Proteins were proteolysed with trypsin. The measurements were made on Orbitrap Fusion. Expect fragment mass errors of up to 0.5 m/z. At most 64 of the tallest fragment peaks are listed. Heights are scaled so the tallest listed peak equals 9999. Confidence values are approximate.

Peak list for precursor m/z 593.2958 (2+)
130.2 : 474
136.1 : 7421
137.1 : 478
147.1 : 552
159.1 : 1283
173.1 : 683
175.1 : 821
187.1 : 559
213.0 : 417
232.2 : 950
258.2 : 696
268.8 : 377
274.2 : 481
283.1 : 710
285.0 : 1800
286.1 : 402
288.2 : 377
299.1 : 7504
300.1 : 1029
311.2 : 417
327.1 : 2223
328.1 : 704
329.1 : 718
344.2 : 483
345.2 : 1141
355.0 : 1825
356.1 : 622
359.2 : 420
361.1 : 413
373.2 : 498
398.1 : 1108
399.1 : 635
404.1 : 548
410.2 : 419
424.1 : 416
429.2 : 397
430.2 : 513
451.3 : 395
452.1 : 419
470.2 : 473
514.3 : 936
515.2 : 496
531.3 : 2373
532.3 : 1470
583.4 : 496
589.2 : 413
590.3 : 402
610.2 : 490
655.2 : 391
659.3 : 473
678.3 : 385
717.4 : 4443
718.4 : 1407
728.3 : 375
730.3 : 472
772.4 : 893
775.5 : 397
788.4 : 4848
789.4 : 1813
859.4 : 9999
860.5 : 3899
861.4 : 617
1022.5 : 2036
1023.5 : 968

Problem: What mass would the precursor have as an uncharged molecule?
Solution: 1184.577 Da, from (m/z − 1.00728) × 2.

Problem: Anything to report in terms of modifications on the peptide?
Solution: No, there is none to report.

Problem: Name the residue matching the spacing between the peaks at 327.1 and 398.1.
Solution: The two peaks differ by 71.0; this matches alanine (A), residue mass 71.0.

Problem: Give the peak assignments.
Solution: 859.4 is y7, 299.1 is a2, 788.4 is y6, 717.4 is y5, 860.5 is y7 13C, 531.3 is y4, 327.1 is b2, 1022.5 is y8, 789.4 is y6 13C, 718.4 is y5 13C, 159.1 is immonium W, 345.2 is y3, 398.1 is b3, 1023.5 is y8 13C, 232.2 is y2, 514.3 is y4-NH3, 175.1 is y1, 430.2 is y7(2+), 359.2 is y5(2+), 451.3 is b4-H2O, 655.2 is b5

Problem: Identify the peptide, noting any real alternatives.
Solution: YYAAWWLGR
Chance of being right: 99%

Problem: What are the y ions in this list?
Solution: y1, y2, y3, y4, y5, y6, y7 and y8.